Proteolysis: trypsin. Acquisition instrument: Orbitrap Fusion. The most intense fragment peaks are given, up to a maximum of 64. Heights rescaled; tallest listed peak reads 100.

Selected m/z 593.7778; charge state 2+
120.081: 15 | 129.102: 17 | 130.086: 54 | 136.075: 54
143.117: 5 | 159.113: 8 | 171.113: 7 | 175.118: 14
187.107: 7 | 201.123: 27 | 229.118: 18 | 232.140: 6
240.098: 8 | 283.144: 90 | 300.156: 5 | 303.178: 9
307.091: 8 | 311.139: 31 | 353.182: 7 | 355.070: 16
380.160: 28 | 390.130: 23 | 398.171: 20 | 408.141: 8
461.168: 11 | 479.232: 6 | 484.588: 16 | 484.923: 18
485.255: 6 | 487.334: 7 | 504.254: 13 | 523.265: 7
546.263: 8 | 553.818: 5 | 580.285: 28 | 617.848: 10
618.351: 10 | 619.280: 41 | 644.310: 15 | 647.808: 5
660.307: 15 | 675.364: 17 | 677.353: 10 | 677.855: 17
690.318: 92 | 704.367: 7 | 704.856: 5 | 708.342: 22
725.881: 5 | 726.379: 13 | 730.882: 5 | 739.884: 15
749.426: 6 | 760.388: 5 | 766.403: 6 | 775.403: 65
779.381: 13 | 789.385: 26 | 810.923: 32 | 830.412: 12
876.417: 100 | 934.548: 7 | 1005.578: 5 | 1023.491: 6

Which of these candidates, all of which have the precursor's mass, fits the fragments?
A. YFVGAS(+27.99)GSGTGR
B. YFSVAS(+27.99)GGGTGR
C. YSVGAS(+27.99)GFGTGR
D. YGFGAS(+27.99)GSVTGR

YFSVAS(+27.99)GGGTGR, option B. Totals of matched b and y ions: 5 for A, 10 for B, 3 for C and 3 for D.

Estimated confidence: 90%
Fragment ions:
m/z 120.081: immonium F
m/z 136.075: immonium Y
m/z 143.117: int(VA-CO)
m/z 159.113: int(SV-CO)
m/z 171.113: int(VA)
m/z 175.118: y1
m/z 187.107: int(SV)
m/z 232.140: y2
m/z 283.144: a2
m/z 311.139: b2
m/z 380.160: b3-H2O
m/z 398.171: b3
m/z 479.232: b4-H2O
m/z 504.254: y6
m/z 619.280: y7
m/z 690.318: y8
m/z 789.385: y9
m/z 876.417: y10
m/z 1023.491: y11